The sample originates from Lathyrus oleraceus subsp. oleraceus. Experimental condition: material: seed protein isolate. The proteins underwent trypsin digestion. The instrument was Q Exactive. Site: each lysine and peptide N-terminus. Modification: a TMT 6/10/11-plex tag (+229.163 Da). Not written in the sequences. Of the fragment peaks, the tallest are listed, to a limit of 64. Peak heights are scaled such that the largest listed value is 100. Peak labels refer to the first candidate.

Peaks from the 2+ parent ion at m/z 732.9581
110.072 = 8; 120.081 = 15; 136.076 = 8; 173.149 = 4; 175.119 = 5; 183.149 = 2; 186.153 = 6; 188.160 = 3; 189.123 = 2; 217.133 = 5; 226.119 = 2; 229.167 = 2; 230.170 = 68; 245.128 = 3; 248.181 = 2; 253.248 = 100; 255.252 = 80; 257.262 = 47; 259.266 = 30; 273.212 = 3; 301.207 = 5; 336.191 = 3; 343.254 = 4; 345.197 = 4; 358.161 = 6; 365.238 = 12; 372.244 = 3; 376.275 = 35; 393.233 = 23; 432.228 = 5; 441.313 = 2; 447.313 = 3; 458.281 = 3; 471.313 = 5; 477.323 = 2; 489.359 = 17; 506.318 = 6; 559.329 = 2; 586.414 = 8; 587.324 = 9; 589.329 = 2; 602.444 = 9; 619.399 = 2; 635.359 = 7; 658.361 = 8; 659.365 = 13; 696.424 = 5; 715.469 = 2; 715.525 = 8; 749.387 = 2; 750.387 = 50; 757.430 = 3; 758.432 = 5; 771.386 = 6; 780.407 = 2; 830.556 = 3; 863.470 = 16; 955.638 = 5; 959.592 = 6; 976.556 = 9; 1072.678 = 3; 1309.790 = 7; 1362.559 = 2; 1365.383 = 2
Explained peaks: 376.275 is y1 +K, 489.359 is y2 +L, 602.444 is y3 +L, 715.525 is y4 +I, 830.556 is y5 +D, 959.592 is y6 +E, 1072.678 is y7 +I, 393.233 is b1 +Y, 506.318 is b2 +I, 635.359 is b3 +E, 750.387 is b4 +D, 863.470 is b5 +I, 976.556 is b6 +L, 365.238 is a1, 358.161 is internal IED, 136.076 is imm Y, 230.170 is intact tag
ID: YIEDILLK (99%)
Elemental formula: C64[13C]8H119N11[15N]2O18; Calculated mass: 1463.9005 Da; Share of listed intensity explained: 39%; Bond coverage: 7 of 7; Source protein: 6-phosphogluconate dehydrogenase, decarboxylating (KIW84_035858, A0A9D4Y793); Residues: 156-163; Species: Pisum sativum; Precursor neutral mass: 1463.902 Da